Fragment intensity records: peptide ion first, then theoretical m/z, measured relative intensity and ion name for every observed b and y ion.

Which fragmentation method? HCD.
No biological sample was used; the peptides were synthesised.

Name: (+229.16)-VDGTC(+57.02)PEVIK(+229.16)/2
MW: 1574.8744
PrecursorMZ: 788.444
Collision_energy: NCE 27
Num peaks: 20
329.239 39 b1
376.276 75 y1
407.765 1 y5 2+
444.266 100 b2
487.781 1 y6 2+
489.360 37 y2
501.287 10 b3
588.428 23 y3
602.335 22 b4
717.471 3 y4
762.365 47 b5
814.524 59 y5
859.418 2 b6
974.554 17 y6
988.461 24 b7
1075.602 6 y7
1087.529 26 b8
1132.623 51 y8
1200.613 24 b9
1247.650 28 y9

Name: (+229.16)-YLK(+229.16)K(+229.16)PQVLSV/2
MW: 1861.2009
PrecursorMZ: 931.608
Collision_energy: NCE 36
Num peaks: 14
393.234 18 b1
506.318 8 b2
642.382 5 y6
678.953 3 y8 2+
723.476 100 b6 2+
735.495 6 y9 2+
773.010 87 b7 2+
829.552 65 b8 2+
863.576 22 b3
873.068 32 b9 2+
999.640 13 y7
1220.833 13 b4
1356.898 8 y8
1469.982 5 y9

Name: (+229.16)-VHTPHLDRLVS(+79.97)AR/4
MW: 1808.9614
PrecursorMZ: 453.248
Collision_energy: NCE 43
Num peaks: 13
175.119 34 y1
233.652 39 b2 2+
246.156 14 y2
284.176 11 b3 2+
329.239 100 b1
332.703 2 b4 2+
395.895 1 b8 3+
401.232 2 b5 2+
457.774 2 b6 2+
466.298 54 b2
515.288 1 b7 2+
522.278 2 b11 3+
567.345 8 b3

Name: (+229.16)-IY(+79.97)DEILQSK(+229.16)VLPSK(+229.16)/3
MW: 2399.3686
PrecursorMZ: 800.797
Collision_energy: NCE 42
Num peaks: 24
280.684 1 y3 2+
343.254 28 b1
376.276 31 y1
463.308 11 y2
560.361 100 y3
565.389 5 y6 2+
586.284 5 b2
608.905 8 y7 2+
672.934 5 y8 2+
673.445 29 y4
701.311 27 b3
729.476 6 y9 2+
772.513 8 y5
786.018 2 y10 2+
814.939 7 b9 2+
830.353 23 b4
864.473 8 b10 2+
908.053 1 y12 2+
921.015 3 b11 2+
943.438 13 b5
1029.568 2 y13 2+
1056.522 8 b6
1184.580 4 b7
1216.803 2 y7

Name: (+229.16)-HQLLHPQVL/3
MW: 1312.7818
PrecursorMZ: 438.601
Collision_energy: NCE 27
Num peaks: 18
132.102 28 y1
184.118 3 b1 2+
231.170 11 y2
248.147 11 b2 2+
304.690 9 b3 2+
361.232 7 b4 2+
367.229 16 b1
429.761 56 b5 2+
456.282 11 y4
478.287 10 b6 2+
495.288 7 b2
542.317 100 b7 2+
591.851 38 b8 2+
608.372 8 b3
706.425 3 y6
721.456 31 b4
819.509 1 y7
858.515 17 b5

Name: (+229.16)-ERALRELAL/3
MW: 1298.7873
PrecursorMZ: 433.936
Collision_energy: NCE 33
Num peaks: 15
132.102 100 y1
203.139 41 y2
258.161 55 b2 2+
293.679 7 b3 2+
350.221 10 b4 2+
359.213 21 b1
428.272 17 b5 2+
471.298 34 y8 2+
492.793 17 b6 2+
549.335 21 b7 2+
584.854 17 b8 2+
586.351 10 b3
601.367 17 y5
714.451 10 y6
785.488 28 y7

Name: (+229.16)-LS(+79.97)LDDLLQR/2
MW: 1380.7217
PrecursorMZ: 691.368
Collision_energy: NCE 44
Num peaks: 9
175.119 93 y1
303.178 15 y2
343.254 42 b1
416.262 14 y3
529.346 100 y4
644.373 55 y5
759.400 8 y6
853.391 9 b5
872.484 9 y7

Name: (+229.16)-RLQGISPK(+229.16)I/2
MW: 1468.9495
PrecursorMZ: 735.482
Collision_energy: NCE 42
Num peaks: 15
386.271 70 b1
442.779 4 b6 2+
489.360 10 y2
499.355 18 b2
586.413 100 y3
627.414 9 b3
669.935 15 b8 2+
673.445 58 y4
684.435 12 b4
786.529 7 y5
797.519 5 b5
843.550 16 y6
884.552 11 b6
971.609 10 y7
1084.693 16 y8